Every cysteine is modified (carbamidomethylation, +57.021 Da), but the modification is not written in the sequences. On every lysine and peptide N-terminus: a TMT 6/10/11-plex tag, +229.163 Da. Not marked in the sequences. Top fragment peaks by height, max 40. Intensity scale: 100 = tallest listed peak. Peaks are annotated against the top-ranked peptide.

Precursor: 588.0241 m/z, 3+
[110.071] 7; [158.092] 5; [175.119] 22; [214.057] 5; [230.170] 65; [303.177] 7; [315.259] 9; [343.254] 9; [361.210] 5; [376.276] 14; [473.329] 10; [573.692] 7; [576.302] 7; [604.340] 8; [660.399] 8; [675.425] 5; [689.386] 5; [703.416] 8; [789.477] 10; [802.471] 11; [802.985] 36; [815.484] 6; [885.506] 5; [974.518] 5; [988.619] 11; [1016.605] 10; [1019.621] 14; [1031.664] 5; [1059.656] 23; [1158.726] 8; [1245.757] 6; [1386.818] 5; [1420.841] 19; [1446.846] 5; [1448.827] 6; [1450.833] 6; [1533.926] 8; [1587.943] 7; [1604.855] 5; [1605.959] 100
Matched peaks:
  175.119 y1 +R
  604.340 y5
  703.416 y6 +V
  988.619 b5
  1059.656 b6 +A
  1158.726 b7 +V
  1245.757 b8 +S
  1587.943 b11 +QIT
  158.092 y1-17
  1031.664 a6
  230.170 intact tag
Rank 1: KLSSNAVSQITR 90%
Mods: only the fixed ones
Calculated mass: 1761.0514 Da
Bond coverage: 5 of 11
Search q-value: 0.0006
Source protein: ATP-dependent RNA helicase DDX50 (DDX50, Q9BQ39)
Position in protein: 611-622
Protein's organism: Homo sapiens
Measured neutral mass: 1761.050 Da
Order not shown by the fragments: K1-N5, Q9-T11

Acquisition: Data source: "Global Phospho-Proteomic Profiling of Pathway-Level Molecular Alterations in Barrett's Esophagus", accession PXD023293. The specimen is from Homo sapiens. Sample conditions: material: esophageal biopsy; multiplexed: Barrett's esophagus, paired adjacent normal and non-Barrett's control biopsies. Digestion was done with trypsin. The instrument was Q Exactive HF-X. The software merged each recognised isotope cluster into one peak at charge 1.